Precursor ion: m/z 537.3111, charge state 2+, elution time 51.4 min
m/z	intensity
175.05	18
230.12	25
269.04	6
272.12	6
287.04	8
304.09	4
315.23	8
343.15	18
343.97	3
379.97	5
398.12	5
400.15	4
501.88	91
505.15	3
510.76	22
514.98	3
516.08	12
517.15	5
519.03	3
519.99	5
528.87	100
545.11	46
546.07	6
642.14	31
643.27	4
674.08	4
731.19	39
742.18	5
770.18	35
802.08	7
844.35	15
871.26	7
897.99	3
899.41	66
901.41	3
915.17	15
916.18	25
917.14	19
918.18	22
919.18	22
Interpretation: [+229.1629]-LGELQER
Certainty: almost certain
Elemental formula: C43[13C]4H81N12[15N]O15
Share of listed intensity explained: 41%
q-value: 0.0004
Precursor neutral mass: 1072.608 Da
Order not shown by the fragments: none
Assignments: 899.41 b6; 545.11 y4; 731.19 y6; 770.18 b5; 642.14 b4; 343.15 b1; 175.05 y1; 315.23 a1; 287.04 y2-NH3; 871.26 a6; 546.07 y4 M+1; 304.09 y2; 674.08 y5; 400.15 b2; 643.27 b4 M+1

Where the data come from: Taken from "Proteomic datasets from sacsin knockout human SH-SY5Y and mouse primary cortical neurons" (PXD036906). The material is from Mus musculus. Protease used: trypsin. Method used for fragmentation: CID. MS2 resolution: low (0.5 m/z tolerance).